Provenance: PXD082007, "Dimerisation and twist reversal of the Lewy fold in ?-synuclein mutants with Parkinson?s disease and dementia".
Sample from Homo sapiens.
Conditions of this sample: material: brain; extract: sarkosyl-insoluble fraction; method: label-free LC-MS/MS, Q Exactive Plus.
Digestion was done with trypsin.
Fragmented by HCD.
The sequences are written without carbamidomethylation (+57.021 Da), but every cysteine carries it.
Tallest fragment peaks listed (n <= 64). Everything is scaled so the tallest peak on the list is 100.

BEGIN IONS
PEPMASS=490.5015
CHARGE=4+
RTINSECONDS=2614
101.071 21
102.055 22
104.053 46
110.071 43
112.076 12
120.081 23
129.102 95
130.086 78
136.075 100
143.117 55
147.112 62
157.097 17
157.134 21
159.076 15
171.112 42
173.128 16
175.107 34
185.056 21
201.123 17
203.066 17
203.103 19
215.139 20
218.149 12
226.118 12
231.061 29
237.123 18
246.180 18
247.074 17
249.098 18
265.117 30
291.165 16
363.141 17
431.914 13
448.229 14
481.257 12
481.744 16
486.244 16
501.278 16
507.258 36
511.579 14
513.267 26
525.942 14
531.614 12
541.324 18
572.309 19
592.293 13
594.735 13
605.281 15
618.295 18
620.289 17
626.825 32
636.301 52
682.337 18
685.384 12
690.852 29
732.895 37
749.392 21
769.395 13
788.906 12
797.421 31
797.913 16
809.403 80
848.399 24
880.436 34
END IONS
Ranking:
1) TTYEGLQHLNKEQQAAK - highly likely, 90%
Formula: C84H135N25O29
Share of listed intensity explained: 35%
Backbone bonds with an ion: 5 of 16
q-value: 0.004
Taxon: Homo sapiens
Residues the ladder does not order: G5-A15
Ions assigned: y1 (147.112); y2 (218.149); y13^2 (732.895); y14^2 (797.421); b2 (203.103); y1-H2O (129.102); y1-NH3 (130.086); y2-NH3 (201.123); y14-NH3^2 (788.906); a2 (175.107); precursor-NH3^4 (486.244); imm Q (101.071); imm E (102.055); imm H (110.071); imm Y (136.075)